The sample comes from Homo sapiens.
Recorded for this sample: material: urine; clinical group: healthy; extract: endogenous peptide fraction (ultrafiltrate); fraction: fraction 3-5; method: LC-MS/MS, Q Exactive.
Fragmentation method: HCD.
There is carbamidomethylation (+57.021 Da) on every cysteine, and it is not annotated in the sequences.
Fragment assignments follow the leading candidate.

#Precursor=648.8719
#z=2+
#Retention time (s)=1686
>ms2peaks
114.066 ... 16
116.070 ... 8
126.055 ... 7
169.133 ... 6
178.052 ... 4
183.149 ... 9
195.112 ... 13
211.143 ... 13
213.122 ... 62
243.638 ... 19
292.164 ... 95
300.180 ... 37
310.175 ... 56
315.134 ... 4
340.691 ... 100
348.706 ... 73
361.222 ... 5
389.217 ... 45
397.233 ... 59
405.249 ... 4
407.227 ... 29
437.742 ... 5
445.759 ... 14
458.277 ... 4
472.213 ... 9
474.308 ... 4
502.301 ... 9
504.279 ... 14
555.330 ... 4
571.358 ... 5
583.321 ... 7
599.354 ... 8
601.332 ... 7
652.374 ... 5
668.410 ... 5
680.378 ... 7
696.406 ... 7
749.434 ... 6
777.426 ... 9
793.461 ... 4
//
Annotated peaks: y1 at 116.070 | y2 at 213.122 | y3 at 310.175 | y4 at 407.227 | y5 at 504.279 | y6 at 601.332 | b2 at 211.143 | b4 at 405.249 | b5 at 502.301 | b6 at 599.354 | b7 at 696.406 | b8 at 793.461 | y2-H2O at 195.112 | y3-H2O at 292.164 | y4-H2O at 389.217 | a2 at 183.149 | a5 at 474.308 | a6 at 571.358 | a7 at 668.410 | int(PPPPPP) at 583.321
Best hit: LPPPPPPPPPPPP (favoured); else PPLPPPPPPPPPP (outside chance); else PPPLPPPPPPPPP (outside chance)
Measured neutral mass: 1295.729 Da